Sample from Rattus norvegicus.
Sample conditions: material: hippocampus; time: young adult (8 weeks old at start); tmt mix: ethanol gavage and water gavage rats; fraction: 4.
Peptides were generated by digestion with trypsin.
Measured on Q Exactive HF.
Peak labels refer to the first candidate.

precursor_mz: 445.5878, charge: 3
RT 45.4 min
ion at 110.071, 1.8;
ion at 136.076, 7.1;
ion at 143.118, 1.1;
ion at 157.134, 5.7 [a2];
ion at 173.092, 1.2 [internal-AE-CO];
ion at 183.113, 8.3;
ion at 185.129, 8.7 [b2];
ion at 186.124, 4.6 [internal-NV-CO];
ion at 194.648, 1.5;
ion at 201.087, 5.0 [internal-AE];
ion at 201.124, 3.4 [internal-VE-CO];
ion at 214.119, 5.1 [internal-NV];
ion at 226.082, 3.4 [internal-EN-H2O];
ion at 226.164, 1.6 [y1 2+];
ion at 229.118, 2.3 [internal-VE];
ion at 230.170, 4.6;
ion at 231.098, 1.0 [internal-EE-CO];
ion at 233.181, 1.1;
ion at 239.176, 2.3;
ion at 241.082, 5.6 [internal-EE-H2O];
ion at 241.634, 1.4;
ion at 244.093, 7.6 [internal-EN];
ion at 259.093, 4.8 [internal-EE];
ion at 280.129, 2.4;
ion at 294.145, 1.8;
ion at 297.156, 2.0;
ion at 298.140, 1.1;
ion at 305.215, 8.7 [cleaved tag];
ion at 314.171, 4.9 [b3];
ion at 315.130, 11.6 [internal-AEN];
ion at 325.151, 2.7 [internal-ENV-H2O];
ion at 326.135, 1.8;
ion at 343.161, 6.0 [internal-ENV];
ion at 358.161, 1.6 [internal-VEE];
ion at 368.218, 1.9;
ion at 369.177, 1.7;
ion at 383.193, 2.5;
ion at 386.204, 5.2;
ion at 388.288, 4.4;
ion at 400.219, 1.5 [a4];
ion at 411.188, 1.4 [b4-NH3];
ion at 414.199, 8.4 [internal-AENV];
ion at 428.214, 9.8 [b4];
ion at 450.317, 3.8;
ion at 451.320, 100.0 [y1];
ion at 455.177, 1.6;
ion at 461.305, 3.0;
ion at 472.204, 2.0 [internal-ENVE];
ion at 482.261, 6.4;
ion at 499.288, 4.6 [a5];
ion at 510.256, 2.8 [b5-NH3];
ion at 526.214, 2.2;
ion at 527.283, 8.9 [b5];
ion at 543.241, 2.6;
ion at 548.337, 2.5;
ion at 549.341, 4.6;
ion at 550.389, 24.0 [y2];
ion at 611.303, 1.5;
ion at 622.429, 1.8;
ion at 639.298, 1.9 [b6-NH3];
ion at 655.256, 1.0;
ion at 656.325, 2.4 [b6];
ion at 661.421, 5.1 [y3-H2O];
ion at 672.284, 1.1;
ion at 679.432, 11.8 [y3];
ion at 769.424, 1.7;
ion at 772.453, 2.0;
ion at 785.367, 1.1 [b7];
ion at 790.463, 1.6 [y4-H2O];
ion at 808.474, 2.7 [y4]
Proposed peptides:
#1 IAENVEEVK(tmtpro) | 0.99
Modifications: a TMTpro tag on K9
Theoretical neutral mass: 1333.7414 Da
Explained intensity: 76%
Bonds covered: 7 of 8
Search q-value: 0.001
Protein: Syntaxin-1A (Stx1a, P32851)
Protein positions: 47-55
Order taken from the database: I1-A2